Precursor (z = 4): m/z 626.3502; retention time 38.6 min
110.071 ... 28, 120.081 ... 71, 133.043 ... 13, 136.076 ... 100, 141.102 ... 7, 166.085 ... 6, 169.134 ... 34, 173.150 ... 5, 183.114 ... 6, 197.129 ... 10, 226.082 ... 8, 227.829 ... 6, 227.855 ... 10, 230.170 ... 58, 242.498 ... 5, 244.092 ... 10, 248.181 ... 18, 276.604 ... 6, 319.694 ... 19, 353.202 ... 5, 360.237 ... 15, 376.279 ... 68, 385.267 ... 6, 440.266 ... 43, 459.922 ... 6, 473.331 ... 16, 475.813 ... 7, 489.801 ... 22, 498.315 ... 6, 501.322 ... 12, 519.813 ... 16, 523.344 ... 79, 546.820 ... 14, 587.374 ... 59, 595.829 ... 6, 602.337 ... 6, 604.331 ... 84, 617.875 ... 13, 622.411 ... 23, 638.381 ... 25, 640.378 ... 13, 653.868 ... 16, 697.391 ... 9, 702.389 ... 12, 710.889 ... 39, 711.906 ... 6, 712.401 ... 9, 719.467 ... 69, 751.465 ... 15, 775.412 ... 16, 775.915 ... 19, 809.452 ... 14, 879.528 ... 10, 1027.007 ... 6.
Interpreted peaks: 376.279 (y1); 523.344 (y2); 622.411 (y3); 719.467 (y4); 360.237 (y4++); 501.322 (b3); 638.381 (b4); 319.694 (b4++); 751.465 (b5); 879.528 (b6); 440.266 (b6++); 489.801 (b7++); 546.820 (b8++); 604.331 (b9++); 653.868 (b10++); 710.889 (b11++); 775.412 (b12++); 473.331 (a3); 169.134 (int(PV-CO)); 197.129 (int(PV)); 226.082 (int(NE-H2O)); 244.092 (int(NE)); 110.071 (imm. H); 120.081 (imm. F); 136.076 (imm. Y); 230.170 (whole tag); 775.915 (b12++ 13C)
Candidates, best first: {"(tmt)-ATVHIQVNDVNEYAPVFK(tmt)": "99%"}
Molecular formula: C109[13C]8H182N26[15N]2O32
Matched intensity: 77%
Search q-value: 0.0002
Protein match: Calsyntenin-1 (CLSTN1, O94985)
Residues: 148-165
Species: Homo sapiens
Residues the ladder does not order: A1-V3, Y13-A14

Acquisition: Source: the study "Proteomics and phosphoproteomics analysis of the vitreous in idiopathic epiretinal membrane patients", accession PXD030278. This one is from Homo sapiens. The sample: material: vitreous humor. The peptides result from digestion with trypsin. MS/MS on Orbitrap Exploris 480, fragmentation by HCD.